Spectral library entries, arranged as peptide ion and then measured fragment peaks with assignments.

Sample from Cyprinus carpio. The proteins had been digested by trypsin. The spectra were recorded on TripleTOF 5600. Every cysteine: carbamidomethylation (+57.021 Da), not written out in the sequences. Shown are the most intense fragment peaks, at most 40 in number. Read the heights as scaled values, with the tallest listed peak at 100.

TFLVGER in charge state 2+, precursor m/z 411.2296
```
120.082	39% "imm. F"
129.104	24%
175.117	37% "y1"
187.070	10% "internal GE"
201.120	10%
221.127	68% "a2"
228.129	13%
249.121	18% "b2"
258.151	15%
260.195	15%
304.160	24% "y2"
334.147	18%
338.181	10%
361.182	21% "y3"
375.228	10%
383.211	31%
460.255	37% "y4"
473.271	16%
481.222	13%
498.244	41%
500.242	10%
537.769	11%
559.286	13%
566.293	10%
569.386	13%
573.333	100% "y5"
581.280	10%
594.325	29%
597.319	26%
598.295	23%
614.413	15%
617.304	10%
658.286	13%
705.361	10%
720.396	13% "y6"
744.377	28%
845.419	10%
846.415	34%
847.437	8%
945.462	8%
```
Estimated probability: 99%